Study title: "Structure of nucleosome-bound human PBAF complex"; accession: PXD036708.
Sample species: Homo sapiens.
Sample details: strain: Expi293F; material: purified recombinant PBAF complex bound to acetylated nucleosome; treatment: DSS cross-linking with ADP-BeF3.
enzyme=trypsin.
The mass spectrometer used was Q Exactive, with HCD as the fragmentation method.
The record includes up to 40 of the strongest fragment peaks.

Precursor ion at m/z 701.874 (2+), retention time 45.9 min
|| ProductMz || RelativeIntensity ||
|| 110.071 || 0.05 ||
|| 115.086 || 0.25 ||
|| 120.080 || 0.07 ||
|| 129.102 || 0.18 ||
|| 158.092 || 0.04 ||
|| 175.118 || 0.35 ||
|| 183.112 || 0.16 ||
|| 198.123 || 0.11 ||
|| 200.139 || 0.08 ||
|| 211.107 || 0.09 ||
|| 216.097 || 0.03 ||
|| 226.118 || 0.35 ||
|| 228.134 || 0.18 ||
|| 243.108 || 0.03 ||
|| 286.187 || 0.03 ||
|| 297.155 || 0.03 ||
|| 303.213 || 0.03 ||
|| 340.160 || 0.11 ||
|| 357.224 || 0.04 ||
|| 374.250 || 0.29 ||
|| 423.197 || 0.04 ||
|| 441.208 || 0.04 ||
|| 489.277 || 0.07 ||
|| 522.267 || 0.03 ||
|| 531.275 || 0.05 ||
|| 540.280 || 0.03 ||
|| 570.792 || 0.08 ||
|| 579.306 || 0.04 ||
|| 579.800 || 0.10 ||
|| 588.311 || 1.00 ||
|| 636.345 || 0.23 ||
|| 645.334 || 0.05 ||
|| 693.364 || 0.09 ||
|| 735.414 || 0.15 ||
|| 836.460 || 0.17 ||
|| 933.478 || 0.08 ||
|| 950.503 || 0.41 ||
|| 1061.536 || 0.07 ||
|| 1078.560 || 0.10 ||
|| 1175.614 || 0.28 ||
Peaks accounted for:
175.118 y1
303.213 y2
374.250 y3
489.277 y4
636.345 y5
735.414 y6
836.460 y7
950.503 y8
1078.560 y9
1175.614 y10
588.311 y10 2+
645.334 y11 2+
228.134 b2
158.092 y1-NH3
286.187 y2-NH3
357.224 y3-NH3
933.478 y8-NH3
1061.536 y9-NH3
531.275 y9-NH3 2+
579.306 y10-H2O 2+
579.800 y10-NH3 2+
211.107 b2-NH3
200.139 a2
693.364 p-NH3 2+
198.123 int PQ-CO
216.097 int NT
226.118 int PQ
243.108 int QN
340.160 int NPQ
441.208 int PQNT
540.280 int PQNTV
120.080 imm(F)
Candidate: LNPQNTVFDAKR
P(correct): 0.99
PTMs: none | Calculated mass: 1401.7365 Da | Share of listed intensity explained: 85% | Cleavages seen: 11 of 11 | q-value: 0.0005 | Source protein: Heat shock 70 kDa protein 1A (HSPA1A, P0DMV8) | Location: 61-72 | Protein's organism: Homo sapiens | Peptide ends: one end was not made by the enzyme | Residues whose order the peaks leave open: none